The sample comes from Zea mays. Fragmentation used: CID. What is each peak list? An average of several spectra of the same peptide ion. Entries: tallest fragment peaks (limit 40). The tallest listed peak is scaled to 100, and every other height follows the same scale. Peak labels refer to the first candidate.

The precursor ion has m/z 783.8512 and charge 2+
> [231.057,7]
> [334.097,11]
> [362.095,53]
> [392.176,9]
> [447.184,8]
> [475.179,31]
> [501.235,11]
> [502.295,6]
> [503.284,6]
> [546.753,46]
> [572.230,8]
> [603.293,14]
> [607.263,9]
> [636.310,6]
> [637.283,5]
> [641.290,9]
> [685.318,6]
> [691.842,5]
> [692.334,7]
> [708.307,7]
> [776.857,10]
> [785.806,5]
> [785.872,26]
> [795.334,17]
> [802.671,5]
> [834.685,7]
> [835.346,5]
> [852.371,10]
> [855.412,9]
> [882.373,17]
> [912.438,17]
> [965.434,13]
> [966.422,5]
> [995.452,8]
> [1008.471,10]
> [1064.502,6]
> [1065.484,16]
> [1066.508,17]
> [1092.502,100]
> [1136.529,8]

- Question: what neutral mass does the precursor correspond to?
  1565.688 Da [(m/z − 1.00728) × 2].

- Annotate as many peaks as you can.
  607.263 y5, 708.307 y6 +T, 795.334 y7 +S, 882.373 y8 +S, 995.452 y9 +L, 1092.502 y10 +P, 546.753 y10^2, 603.293 y11^2 +L, 231.057 b2 +DD, 362.095 b3 +M, 475.179 b4 +L, 572.230 b5 +P, 685.318 b6 +L, 334.097 a3, 447.184 a4

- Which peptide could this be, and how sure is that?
  DDMLPLSSTSEESR - high, 99%

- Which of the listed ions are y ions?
  y5, y6, y7, y8, y9, y10 and y11.